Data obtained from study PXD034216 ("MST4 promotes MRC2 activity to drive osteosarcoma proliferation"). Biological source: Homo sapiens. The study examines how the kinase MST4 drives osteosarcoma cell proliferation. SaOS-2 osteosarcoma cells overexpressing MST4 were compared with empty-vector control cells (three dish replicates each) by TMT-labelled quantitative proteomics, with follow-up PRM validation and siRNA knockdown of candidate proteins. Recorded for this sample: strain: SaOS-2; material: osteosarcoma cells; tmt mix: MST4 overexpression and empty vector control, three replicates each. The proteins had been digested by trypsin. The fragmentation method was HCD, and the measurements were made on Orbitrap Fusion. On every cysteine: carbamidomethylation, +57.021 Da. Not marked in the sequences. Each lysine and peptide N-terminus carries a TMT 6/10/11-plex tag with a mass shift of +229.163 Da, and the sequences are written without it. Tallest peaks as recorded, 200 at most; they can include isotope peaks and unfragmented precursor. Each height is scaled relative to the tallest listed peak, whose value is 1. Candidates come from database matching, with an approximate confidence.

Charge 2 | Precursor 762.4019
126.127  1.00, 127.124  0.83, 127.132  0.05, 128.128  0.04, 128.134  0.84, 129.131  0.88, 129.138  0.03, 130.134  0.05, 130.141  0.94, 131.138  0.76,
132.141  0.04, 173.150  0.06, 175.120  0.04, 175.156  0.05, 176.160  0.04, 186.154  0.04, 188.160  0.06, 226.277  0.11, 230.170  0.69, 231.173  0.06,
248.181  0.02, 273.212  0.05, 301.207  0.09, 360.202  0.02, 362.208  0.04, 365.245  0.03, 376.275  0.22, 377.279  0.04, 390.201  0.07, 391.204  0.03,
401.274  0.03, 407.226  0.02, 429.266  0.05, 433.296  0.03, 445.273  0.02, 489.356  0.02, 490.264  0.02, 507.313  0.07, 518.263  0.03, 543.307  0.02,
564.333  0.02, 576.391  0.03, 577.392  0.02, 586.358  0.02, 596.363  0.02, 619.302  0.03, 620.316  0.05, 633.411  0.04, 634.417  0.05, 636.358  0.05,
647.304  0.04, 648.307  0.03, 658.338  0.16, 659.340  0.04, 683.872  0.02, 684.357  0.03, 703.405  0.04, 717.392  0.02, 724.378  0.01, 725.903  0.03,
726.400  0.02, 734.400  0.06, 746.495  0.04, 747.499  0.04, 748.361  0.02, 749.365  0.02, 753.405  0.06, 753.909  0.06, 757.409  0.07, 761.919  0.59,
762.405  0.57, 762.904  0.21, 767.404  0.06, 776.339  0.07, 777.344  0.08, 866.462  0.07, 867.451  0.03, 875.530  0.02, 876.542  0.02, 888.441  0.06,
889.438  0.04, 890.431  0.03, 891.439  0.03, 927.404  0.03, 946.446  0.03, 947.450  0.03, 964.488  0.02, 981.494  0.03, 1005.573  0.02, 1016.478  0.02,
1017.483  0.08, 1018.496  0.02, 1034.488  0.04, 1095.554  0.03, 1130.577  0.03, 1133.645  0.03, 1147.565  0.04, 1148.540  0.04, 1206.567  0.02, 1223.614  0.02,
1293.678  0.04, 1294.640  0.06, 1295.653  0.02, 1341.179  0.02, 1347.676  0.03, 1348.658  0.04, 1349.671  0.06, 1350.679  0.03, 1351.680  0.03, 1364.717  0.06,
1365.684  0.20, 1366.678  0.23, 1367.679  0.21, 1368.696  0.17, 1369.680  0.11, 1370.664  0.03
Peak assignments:
m/z 126.127: reporter ion
m/z 127.124: reporter ion
m/z 127.132: reporter ion
m/z 128.128: reporter ion
m/z 128.134: reporter ion
m/z 129.131: reporter ion
m/z 129.138: reporter ion
m/z 130.134: reporter ion
m/z 130.141: reporter ion
m/z 131.138: reporter ion
m/z 132.141: reporter ion iso1
m/z 230.170: tag ion
m/z 231.173: tag ion iso1
m/z 273.212: a1
m/z 301.207: b1
m/z 376.275: y1
m/z 377.279: y1 iso1
m/z 401.274: a2
m/z 429.266: b2
m/z 507.313: y2
m/z 543.307: b3
m/z 636.358: y3
m/z 658.338: b4
m/z 659.340: b4 iso1
m/z 753.405: parent-H2O^2
m/z 753.909: parent-H2O^2 iso1
m/z 757.409: b5
m/z 762.405: parent^2
m/z 762.904: parent^2 iso1
m/z 767.404: y4
m/z 866.462: y5
m/z 888.441: b6
m/z 889.438: b6 iso1
m/z 981.494: y6
m/z 1017.483: b7
m/z 1095.554: y7
m/z 1148.540: b8
m/z 1206.567: y8-NH3
m/z 1223.614: y8
Top hit: AQNDVMEMK (secure)
PTMs: only the fixed ones
Precursor error: +0.2 ppm
Bond coverage: 8 of 8
Organism: Homo sapiens
Observed mass: 1522.789 Da
Residues the ladder does not order: none